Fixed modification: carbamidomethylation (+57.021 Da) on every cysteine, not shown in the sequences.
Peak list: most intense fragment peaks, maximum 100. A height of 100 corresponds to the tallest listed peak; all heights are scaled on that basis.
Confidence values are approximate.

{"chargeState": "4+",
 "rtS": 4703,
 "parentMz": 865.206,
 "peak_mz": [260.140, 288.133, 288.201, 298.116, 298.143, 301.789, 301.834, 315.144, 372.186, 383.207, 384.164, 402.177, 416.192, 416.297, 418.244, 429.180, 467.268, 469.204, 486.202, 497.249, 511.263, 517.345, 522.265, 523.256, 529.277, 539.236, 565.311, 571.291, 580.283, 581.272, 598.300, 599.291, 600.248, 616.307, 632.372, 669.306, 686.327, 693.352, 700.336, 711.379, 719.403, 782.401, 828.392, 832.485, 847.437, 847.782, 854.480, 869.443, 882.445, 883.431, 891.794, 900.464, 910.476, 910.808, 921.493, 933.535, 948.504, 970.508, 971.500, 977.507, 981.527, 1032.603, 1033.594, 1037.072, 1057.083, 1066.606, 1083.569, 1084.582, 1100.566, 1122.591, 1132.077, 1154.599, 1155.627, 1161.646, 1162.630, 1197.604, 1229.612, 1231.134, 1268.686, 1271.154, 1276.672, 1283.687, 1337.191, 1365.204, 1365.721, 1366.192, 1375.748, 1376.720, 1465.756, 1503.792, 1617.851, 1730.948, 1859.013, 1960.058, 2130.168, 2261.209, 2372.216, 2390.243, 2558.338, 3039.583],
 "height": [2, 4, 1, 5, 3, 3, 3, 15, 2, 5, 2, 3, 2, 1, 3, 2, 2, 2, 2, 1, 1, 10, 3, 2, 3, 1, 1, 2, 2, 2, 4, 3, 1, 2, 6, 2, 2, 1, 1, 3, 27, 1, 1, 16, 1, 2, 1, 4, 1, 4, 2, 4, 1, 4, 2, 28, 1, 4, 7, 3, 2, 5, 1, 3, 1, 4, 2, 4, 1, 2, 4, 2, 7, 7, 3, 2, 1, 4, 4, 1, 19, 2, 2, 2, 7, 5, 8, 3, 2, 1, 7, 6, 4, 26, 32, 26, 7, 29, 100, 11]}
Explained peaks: 260.140 [TW-CO internal], 288.133 [TW internal], 288.201 [y2], 315.144 [WQ internal], 372.186 [SIGN internal], 383.207 [b3-H2O], 384.164 [WQS-H2O internal], 402.177 [WQS internal], 416.192 [TWQ internal], 416.297 [y3], 429.180 [PAEM internal], 467.268 [y8++], 486.202 [PAEMG internal], 511.263 [b4-H2O], 517.345 [y4], 529.277 [b4], 598.300 [b5-H2O], 616.307 [b5], 632.372 [y5], 711.379 [b6-H2O], 719.403 [y6], 832.485 [y7], 882.445 [b8-H2O], 883.431 [b8-NH3], 900.464 [b8], 910.476 [y25+++], 921.493 [y16-NH3++], 933.535 [y8], 1032.603 [y9], 1037.072 [y18++], 1057.083 [y19-NH3++], 1122.591 [y20-NH3++], 1161.646 [y10], 1197.604 [b11], 1231.134 [y22++], 1271.154 [y23-NH3++], 1276.672 [y11], 1365.204 [y25++], 1375.748 [y12], 1730.948 [y15], 1859.013 [y16], 1960.058 [y17], 2130.168 [y19], 2261.209 [y20], 2372.216 [y21-H2O], 2390.243 [y21], 2558.338 [y23], 3039.583 [y28-H2O]
Peptide: LTWQSIGNPAEMGITQLNKVDEVTISDTKLR, confident
PTMs: none
Chemical formula: C150H249N41O50S
Matched intensity: 77%
Backbone bonds with an ion: 23 of 30
Source protein: Uncharacterized protein (SMACR_05542, A0A8S9A1P9)
Location: 120-150
Protein's organism: Sordaria macrospora

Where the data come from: Sample origin: Sordaria macrospora. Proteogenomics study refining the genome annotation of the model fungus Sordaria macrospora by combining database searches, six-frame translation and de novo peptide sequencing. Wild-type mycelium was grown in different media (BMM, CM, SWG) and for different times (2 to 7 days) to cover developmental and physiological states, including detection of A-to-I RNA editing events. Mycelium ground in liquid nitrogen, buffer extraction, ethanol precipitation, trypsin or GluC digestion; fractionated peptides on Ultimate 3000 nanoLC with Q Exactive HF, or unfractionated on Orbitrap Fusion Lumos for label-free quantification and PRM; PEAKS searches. Sample details: strain: R19027 (wild type); genotype: wild type; genome: PRJNA391581; material: mycelium; time: 7 days; medium: BMM liquid medium; method: trypsin digestion, pH 8. Digested with trypsin.